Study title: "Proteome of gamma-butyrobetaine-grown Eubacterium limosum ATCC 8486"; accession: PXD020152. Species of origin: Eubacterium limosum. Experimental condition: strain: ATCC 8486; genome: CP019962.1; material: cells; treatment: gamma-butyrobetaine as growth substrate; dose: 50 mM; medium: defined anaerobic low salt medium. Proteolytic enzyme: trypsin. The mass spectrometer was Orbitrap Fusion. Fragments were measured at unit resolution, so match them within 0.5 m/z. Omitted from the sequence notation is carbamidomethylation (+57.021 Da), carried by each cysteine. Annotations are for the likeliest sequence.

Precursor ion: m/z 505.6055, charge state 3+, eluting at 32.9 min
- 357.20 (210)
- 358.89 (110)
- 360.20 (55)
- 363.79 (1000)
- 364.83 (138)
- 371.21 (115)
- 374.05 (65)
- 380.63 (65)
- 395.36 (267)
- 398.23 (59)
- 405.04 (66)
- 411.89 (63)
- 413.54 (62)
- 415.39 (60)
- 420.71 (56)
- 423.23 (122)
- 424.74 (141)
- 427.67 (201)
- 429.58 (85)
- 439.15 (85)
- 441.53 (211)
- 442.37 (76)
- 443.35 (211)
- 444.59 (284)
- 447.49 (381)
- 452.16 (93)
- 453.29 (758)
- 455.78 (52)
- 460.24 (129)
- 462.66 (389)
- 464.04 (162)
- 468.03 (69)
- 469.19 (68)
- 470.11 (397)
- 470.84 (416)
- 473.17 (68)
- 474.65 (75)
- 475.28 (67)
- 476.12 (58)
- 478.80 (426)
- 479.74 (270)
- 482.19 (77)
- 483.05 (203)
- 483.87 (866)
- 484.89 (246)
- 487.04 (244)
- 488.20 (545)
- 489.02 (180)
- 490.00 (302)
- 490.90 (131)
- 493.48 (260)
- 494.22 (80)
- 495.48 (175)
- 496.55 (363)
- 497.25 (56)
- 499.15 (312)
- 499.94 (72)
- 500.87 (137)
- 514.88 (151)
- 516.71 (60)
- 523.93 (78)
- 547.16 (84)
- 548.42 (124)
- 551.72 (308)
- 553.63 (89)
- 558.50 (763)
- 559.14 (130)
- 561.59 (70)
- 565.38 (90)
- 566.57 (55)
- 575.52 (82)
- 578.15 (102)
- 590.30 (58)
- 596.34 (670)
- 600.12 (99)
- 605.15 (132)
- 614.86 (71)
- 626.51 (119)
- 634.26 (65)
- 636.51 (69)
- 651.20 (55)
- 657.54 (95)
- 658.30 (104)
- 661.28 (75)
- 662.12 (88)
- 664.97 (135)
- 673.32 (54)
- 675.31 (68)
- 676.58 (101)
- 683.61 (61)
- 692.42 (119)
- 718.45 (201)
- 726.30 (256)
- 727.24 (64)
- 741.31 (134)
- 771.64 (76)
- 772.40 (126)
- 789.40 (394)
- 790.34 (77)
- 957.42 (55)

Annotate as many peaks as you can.
y6++: 363.79
y3 or b8++: 395.36
y8++: 427.67
b5: 548.42
y4: 558.50
y13++: 676.58
b7: 718.45
y6: 726.30
y6 iso1: 727.24
b8: 789.40
b8 iso1: 790.34

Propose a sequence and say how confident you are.
  YTGLILGAPAYYGR - confident, 99%

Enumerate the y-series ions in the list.
y4, y6, y8 and y13.